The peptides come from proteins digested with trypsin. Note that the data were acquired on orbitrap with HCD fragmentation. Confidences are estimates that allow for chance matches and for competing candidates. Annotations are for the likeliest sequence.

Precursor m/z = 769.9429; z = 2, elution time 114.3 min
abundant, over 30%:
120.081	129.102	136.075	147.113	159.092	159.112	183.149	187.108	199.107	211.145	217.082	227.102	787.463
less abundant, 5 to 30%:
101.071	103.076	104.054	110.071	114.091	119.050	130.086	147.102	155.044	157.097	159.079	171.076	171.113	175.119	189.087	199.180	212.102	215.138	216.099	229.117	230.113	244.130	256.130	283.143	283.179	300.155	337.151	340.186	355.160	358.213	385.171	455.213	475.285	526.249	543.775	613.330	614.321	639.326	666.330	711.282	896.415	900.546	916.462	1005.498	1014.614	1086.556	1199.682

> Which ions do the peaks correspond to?
y1 = 147.113; y4 = 475.285; y8 = 787.463; y9 = 900.546; y12 = 1199.682; b2 = 227.102; b3 = 340.186; b4 = 455.213; b5 = 526.249; b6 = 639.326; y1-H2O = 129.102; y1-NH3 = 130.086; a2 = 199.107; internal IDA = 300.155; Imm-Q = 101.071

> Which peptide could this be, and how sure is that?
  PEIDALLAAGITQVK	0.99